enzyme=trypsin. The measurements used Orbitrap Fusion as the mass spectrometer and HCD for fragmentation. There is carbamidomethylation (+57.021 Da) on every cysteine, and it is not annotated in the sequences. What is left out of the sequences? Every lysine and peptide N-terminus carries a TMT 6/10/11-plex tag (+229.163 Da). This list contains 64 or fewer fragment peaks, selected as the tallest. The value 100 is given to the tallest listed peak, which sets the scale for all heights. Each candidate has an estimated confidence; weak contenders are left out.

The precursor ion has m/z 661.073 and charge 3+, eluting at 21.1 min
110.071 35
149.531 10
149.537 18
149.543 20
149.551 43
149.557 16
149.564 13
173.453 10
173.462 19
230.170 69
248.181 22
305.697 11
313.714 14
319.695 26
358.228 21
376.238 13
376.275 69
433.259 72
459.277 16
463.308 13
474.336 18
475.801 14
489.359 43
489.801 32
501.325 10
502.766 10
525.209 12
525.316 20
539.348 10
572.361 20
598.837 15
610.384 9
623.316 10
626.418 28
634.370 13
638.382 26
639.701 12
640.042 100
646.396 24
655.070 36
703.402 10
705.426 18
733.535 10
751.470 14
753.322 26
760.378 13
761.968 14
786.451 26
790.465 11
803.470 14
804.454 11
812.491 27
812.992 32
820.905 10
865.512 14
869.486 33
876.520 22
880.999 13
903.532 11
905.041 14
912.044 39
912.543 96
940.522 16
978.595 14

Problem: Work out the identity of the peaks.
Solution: 376.275 -> y1 +K, 733.535 -> y2 +K, 474.336 -> y4(2+) +TL, 705.426 -> y8(2+), 761.968 -> y9(2+) +I, 812.491 -> y10(2+) +T, 358.228 -> b1 +Q, 459.277 -> b2 +T, 572.361 -> b3 +I, 703.402 -> b4 +M, 804.454 -> b5 +T, 803.470 -> b10(2+), 655.070 -> p-H2O(3+), 230.170 -> intact tag, 812.992 -> y10(2+) M+1

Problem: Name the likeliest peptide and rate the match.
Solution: QTIMTTETLKK, 99%

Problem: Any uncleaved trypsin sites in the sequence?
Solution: 1 in total, after K10.

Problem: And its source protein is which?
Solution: Dynein regulatory complex protein 9 (IQCG, Q9H095), residues 157 to 167.